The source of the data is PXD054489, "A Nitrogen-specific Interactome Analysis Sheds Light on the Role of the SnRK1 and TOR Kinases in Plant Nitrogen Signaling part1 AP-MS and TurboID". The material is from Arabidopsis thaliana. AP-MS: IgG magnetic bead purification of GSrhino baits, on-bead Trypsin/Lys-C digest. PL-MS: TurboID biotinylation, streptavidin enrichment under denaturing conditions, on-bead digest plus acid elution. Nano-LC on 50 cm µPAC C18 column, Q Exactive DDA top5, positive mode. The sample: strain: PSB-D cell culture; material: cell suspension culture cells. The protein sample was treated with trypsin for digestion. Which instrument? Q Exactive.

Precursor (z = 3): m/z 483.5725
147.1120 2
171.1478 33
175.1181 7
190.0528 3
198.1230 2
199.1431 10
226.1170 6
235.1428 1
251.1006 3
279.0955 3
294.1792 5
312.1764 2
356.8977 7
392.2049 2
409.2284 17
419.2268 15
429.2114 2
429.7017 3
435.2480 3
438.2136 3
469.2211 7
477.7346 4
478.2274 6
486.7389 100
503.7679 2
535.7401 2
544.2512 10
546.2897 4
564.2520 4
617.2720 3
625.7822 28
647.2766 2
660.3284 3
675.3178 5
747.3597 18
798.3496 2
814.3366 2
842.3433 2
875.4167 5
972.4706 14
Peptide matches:
- VVYDPQSNHPHR - very strong
Modifications: none
Molecular formula: C63H93N21O19
Precursor error: +0.0 ppm
Cleavages seen: 11 of 11
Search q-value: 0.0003
Order not fixed by the main ion series: none
Assignments:
ion	m/z
y8²⁺	486.74
a2	171.15
y10²⁺	625.78
y6	747.36
y3	409.23
y8	972.47
b2	199.14
y9²⁺	544.25
y1	175.12
y8-NH3²⁺	478.23
PQ internal	226.12
y11²⁺	675.32
y7	875.42
y4	546.29
PQSNH internal	564.25
y8-H2O²⁺	477.73
y5	660.33
y7-NH3²⁺	429.70
y10-NH3²⁺	617.27
YD-CO internal	251.10
y7²⁺	438.21
YD internal	279.10
y9-NH3²⁺	535.74
y2	312.18
y3-NH3	392.20
y7-H2O²⁺	429.21
PQ-CO internal	198.12